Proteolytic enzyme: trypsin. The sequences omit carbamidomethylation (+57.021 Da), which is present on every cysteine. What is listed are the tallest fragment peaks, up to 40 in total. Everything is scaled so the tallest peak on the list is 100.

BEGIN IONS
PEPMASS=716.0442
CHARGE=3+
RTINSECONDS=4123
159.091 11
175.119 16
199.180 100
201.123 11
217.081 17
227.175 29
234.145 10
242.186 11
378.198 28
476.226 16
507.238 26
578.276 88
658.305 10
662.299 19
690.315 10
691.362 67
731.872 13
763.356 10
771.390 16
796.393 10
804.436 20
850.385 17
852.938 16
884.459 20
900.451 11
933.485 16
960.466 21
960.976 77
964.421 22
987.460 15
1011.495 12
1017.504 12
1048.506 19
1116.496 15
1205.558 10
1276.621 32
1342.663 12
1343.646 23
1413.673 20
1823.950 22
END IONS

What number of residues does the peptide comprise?
20 amino acid residues.

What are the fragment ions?
234.145 y(2)
378.198 y(4)
507.238 y(5)
578.276 y(6)
691.362 y(7)
804.436 y(8)
933.485 y(9)
1048.506 y(10)
1276.621 y(12)
960.466 y(18)++
227.175 b(2)
1342.663 b(12)
199.180 a(2)
201.123 int IS
217.081 int SE

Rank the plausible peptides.
LISELEGKDLN[+0.9840]ELIAEGSSK
Conf.: 0.99

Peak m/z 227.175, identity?
The peak at m/z 227.175 is the ion b(2), which here means the first 2 residues (LI), charge 1+.